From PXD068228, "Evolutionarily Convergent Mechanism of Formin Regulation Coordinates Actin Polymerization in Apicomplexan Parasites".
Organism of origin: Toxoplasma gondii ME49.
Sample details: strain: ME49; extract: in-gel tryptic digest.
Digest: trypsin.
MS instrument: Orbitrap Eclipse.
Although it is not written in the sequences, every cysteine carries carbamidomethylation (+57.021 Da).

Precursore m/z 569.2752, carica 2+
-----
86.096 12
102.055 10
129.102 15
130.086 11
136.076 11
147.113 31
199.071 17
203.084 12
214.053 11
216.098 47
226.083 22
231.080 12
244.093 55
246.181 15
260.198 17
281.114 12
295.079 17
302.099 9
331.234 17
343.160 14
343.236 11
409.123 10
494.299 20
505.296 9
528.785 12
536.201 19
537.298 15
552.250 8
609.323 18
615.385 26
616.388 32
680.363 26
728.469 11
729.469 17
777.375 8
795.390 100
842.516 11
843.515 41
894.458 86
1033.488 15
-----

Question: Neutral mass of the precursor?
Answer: 1136.536 Da, obtained as 2 × (m/z − 1.00728).

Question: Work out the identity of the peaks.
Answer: 147.113 -> y1+ | 260.198 -> y2+ | 331.234 -> y3+ | 494.299 -> y4+ | 609.323 -> y5+ | 680.363 -> y6+ | 795.390 -> y7+ | 894.458 -> y8+ | 244.093 -> b2+ | 343.160 -> b3+ | 129.102 -> y1-H2O+ | 130.086 -> y1-NH3+ | 777.375 -> y7-H2O+ | 226.083 -> b2-H2O+ | 216.098 -> a2+ | 302.099 -> int DAD | 86.096 -> L/I immonium | 102.055 -> E immonium | 136.076 -> Y immonium

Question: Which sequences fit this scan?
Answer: NEVDADYALK (prob. 99%)
Probable second peptide in the scan: M[Oxidation]M[Oxidation]NLGAQLVK [z=2] - 246.181 -> y2+ | 295.079 -> b2+ | 409.123 -> b3+ | 615.385 -> y6+ | 728.469 -> y7+ | 842.516 -> y8+